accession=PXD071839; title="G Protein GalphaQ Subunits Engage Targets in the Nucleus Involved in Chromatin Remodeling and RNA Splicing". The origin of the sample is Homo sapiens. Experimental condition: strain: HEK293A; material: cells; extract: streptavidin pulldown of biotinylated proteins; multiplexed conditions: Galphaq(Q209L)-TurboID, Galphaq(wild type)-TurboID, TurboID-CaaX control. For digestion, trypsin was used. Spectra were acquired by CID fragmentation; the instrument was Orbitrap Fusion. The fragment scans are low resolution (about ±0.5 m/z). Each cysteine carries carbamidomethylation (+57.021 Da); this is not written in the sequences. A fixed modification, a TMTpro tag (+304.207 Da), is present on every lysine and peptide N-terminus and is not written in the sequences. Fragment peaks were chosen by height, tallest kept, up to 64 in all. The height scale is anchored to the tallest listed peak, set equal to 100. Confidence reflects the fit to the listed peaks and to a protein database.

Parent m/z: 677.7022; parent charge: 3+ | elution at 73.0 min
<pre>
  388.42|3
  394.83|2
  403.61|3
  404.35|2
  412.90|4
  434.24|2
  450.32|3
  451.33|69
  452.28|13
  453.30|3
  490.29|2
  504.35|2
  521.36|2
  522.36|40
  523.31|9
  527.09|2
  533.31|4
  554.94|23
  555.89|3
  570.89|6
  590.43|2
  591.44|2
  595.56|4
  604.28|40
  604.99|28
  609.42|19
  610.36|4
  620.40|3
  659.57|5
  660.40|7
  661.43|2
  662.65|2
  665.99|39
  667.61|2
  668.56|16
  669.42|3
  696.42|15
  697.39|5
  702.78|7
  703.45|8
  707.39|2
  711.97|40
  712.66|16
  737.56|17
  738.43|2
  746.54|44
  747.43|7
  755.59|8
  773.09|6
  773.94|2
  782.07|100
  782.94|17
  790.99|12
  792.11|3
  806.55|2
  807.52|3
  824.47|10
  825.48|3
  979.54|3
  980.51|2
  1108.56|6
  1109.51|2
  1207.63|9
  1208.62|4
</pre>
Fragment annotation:
- 412.90: y5++
- 434.24: b1+
- 451.33: y1+
- 452.28: y1+ 13C
- 522.36: y2+
- 523.31: y2+ 13C
- 533.31: b2+
- 554.94: b8++
- 604.28: b9++
- 609.42: y3+
- 620.40: b3+
- 668.56: b10++
- 696.42: y4+
- 707.39: b4+
- 711.97: b11++
- 746.54: b12-H2O++
- 782.07: b13-H2O++
- 806.55: y5-H2O+
- 807.52: y5-NH3+
- 824.47: y5+
- 825.48: y5+ 13C
- 979.54: b7+
- 980.51: b7+ 13C
- 1108.56: b8+
- 1109.51: b8+ 13C
- 1207.63: b9+
- 1208.62: b9+ 13C
Hits:
#1 EVSSSGQEVQSSAK - confident
Molecular formula: C72[13C]14H145N19[15N]4O32
Theoretical neutral mass: 2030.0777 Da
Error: +3.5 ppm
Explained intensity: 67%
Bond coverage: 11 of 13
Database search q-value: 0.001
Source protein: Keratin, type I cytoskeletal 9 (KRT9, P35527)
Position in protein: 355-368
Stretches of unproven order: S5-Q7